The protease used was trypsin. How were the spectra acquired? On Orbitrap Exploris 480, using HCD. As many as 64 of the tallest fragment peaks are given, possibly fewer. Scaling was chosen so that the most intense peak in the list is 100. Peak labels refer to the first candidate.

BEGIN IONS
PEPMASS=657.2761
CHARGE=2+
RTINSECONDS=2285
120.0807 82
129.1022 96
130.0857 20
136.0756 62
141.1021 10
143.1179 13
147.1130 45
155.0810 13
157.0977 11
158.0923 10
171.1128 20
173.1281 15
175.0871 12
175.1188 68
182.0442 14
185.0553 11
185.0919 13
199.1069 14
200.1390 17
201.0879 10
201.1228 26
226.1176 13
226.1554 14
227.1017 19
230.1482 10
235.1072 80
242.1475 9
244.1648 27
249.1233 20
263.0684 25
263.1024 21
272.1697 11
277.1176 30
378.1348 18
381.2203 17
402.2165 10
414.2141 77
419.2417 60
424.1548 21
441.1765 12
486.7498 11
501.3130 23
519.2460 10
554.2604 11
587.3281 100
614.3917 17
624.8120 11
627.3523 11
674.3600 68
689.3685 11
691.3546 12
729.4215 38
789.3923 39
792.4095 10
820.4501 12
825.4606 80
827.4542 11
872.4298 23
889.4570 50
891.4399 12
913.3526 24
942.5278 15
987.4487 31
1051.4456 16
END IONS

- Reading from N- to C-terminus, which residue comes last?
  Arginine, i.e. R.

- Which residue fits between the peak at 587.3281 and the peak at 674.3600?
  The gap equals 87.0319 and corresponds to serine (S), which has a residue mass of 87.0320.

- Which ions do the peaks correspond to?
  [(587.3281, "y5"), (120.0807, "Imm-F"), (235.1072, "a2"), (175.1188, "y1"), (674.3600, "y6"), (419.2417, "y3"), (789.3923, "y7"), (987.4487, "y9-CH4SO"), (872.4298, "y8-CH4SO"), (263.1024, "b2"), (378.1348, "b3"), (1051.4456, "y9"), (158.0923, "y1-NH3"), (402.2165, "y3-NH3")]

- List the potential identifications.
  DFDM(+15.99)DSPAPFR
Match confidence: 0.99

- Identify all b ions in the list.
  b2 and b3.

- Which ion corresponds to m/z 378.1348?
  Peak at m/z 378.1348, assigned b3: the first 3 residues (DFD), charge 1+.

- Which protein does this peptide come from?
  Protein REDUCED CHLOROPLAST COVERAGE 1 (REC1, F4HS99), residues 841 to 851; it is shared, with other genes numbering 4.